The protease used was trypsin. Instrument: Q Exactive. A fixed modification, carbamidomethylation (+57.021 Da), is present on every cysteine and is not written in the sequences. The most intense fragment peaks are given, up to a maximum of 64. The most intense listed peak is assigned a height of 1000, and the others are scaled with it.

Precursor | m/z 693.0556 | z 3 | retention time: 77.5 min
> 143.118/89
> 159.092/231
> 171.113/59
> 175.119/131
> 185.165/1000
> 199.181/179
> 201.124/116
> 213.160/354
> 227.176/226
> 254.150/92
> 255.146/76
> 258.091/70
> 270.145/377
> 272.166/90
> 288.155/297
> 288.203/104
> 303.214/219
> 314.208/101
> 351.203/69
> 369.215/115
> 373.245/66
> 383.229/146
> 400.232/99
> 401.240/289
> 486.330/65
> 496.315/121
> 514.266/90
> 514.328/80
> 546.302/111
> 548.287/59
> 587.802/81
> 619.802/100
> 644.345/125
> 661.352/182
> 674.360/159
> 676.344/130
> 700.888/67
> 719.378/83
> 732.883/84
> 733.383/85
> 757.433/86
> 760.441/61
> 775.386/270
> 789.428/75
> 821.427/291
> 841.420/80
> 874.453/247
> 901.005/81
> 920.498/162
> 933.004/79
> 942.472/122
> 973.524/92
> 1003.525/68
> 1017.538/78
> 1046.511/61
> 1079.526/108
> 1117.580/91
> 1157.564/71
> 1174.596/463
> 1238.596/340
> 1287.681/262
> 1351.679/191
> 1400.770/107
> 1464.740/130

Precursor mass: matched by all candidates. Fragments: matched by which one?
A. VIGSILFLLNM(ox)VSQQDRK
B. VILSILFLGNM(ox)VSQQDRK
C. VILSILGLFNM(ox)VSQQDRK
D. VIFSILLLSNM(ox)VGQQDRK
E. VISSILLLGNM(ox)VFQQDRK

Final answer: E, VISSILLLGNM(ox)VFQQDRK. b and y ions matched in the spectrum: 5 for A, 5 for B, 5 for C, 5 for D and 13 for E.

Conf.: confident, 99%
Annotation:
| m/z | ion |
|---|---|
| 185.165 | a2 |
| 213.160 | b2 |
| 270.145 | int. ISS-H2O |
| 288.155 | int. ISS |
| 303.214 | y2 |
| 314.208 | int. SIL |
| 369.215 | b4-H2O |
| 400.232 | y3-H2O |
| 401.240 | int. ISSI |
| 546.302 | y4 |
| 587.802 | y10-CH4SO²⁺ |
| 619.802 | y10²⁺ |
| 644.345 | y11-CH4SO²⁺ |
| 674.360 | y5 |
| 676.344 | y11²⁺ |
| 700.888 | y12-CH4SO²⁺ |
| 732.883 | y12²⁺ |
| 733.383 | y12²⁺ iso1 |
| 757.433 | y13-CH4SO²⁺ |
| 789.428 | y13²⁺ |
| 821.427 | y6 |
| 901.005 | y16-CH4SO²⁺ |
| 920.498 | y7 |
| 933.004 | y16²⁺ |
| 1117.580 | y9-CH4SO |
| 1174.596 | y10-CH4SO |
| 1238.596 | y10 |
| 1287.681 | y11-CH4SO |
| 1351.679 | y11 |
| 1400.770 | y12-CH4SO |